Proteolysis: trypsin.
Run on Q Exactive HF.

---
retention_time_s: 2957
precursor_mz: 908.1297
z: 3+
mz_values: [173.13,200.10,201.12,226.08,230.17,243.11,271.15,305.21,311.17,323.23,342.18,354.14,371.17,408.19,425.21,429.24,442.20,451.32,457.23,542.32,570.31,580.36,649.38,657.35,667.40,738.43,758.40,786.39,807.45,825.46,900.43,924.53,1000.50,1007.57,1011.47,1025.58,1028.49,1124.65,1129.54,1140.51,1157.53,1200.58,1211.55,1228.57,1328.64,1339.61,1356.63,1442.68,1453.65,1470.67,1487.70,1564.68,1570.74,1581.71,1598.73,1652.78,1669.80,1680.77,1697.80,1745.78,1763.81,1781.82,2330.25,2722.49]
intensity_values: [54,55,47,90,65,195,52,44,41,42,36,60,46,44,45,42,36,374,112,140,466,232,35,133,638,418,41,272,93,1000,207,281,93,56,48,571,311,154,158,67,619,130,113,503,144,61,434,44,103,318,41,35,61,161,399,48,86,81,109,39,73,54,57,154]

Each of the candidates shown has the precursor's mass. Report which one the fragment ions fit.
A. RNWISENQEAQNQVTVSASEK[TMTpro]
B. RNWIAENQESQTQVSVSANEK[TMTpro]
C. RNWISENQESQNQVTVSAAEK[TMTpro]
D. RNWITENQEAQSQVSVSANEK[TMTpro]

A, namely RNWISENQEAQNQVTVSASEK[TMTpro]. Matched b and y ions per candidate: 21 for A, 7 for B, 10 for C and 5 for D.

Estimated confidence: 99%
Ions assigned: [(173.13, "internal IS-28"), (200.10, "internal AQ"), (201.12, "internal IS"), (243.11, "internal NQ"), (271.15, "b2"), (305.21, "whole tag"), (342.18, "internal NQV"), (371.17, "internal QNQ"), (429.24, "a3"), (442.20, "b7-17(2+)"), (451.32, "y1"), (457.23, "b3"), (542.32, "a4"), (570.31, "b4"), (580.36, "y2"), (649.38, "y3-18"), (657.35, "b5"), (667.40, "y3"), (738.43, "y4"), (758.40, "a6"), (786.39, "b6"), (807.45, "y5-18"), (825.46, "y5"), (900.43, "b7"), (924.53, "y6"), (1000.50, "a8"), (1007.57, "y7-18"), (1011.47, "b8-17"), (1025.58, "y7"), (1028.49, "b8"), (1124.65, "y8"), (1129.54, "a9"), (1140.51, "b9-17"), (1157.53, "b9"), (1200.58, "a10"), (1211.55, "b10-17"), (1228.57, "b10"), (1328.64, "a11"), (1339.61, "b11-17"), (1356.63, "b11"), (1442.68, "a12"), (1453.65, "b12-17"), (1470.67, "b12"), (1570.74, "a13"), (1581.71, "b13-17"), (1598.73, "b13"), (1669.80, "a14"), (1680.77, "b14-17"), (1697.80, "b14"), (1781.82, "b15-17")]